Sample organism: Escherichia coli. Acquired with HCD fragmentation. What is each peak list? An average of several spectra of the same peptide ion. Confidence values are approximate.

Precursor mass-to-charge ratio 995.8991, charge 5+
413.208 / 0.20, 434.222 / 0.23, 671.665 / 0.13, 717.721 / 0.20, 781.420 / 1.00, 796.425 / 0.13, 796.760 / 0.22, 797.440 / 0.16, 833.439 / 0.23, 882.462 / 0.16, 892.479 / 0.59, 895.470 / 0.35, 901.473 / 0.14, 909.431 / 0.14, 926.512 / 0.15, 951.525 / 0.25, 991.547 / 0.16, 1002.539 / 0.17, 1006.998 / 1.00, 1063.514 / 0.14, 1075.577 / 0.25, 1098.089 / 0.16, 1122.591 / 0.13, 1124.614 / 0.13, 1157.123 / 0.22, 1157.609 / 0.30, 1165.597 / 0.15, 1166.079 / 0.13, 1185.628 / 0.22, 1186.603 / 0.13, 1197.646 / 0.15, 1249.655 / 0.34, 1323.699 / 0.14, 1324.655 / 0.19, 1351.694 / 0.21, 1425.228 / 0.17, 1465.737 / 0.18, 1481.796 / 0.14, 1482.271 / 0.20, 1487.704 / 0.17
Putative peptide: RWPEKPIYLGAQAHLQN[Deamidated]FYGQFGFIPVTDIYEEDGIPHIGMAR, strong, 90%
Theoretical neutral mass: 4974.4592 Da; Cleavages seen: 11 of 42
Annotation:
781.420 y7
1006.998 y18²⁺
1157.609 b19²⁺
951.525 y9
434.222 y4
1482.271 b25²⁺
413.208 int(PVTD)
717.721 b18³⁺
1324.655 y12
1002.539 b17²⁺
1487.704 y13
1165.597 y21²⁺
1063.514 y19²⁺
1323.699 b22²⁺
671.665 y18³⁺